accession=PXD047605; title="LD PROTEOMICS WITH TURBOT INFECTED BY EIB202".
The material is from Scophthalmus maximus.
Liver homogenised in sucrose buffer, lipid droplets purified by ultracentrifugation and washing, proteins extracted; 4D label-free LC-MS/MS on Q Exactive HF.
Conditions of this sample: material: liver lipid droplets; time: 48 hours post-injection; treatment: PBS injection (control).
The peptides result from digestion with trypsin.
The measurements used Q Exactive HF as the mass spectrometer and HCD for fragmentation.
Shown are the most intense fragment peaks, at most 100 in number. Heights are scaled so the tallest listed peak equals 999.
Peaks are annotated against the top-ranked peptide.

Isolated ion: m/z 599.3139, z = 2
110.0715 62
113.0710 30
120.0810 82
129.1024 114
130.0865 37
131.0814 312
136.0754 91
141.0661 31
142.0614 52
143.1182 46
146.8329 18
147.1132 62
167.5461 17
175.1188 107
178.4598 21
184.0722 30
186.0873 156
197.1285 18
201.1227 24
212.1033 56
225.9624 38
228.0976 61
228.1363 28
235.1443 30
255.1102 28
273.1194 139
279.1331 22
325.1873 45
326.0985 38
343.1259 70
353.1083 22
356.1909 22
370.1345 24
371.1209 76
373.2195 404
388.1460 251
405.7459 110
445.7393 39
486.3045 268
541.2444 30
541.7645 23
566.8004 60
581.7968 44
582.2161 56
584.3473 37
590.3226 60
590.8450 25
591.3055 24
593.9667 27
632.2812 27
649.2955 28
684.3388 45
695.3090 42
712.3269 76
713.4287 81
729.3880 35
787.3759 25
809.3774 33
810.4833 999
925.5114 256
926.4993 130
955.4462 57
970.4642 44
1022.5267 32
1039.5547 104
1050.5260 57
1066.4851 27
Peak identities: y1 = 175.1188; y3 = 373.2195; y4 = 486.3045; y6 = 713.4287; y7 = 810.4833; y7++ = 405.7459; y8 = 925.5114; y9 = 1039.5547; b2 = 273.1194; b3 = 388.1460; b6 = 712.3269; y3-NH3 = 356.1909; y9-NH3 = 1022.5267; b2-H2O = 255.1102; b3-H2O = 370.1345; b3-NH3 = 371.1209; b5-NH3 = 582.2161; a1 = 131.0814; int. PN = 212.1033; int. NI = 228.1363; int. PNI = 325.1873
What it could be:
1. [Carbamidomethyl]-TNDPNILPTR: favoured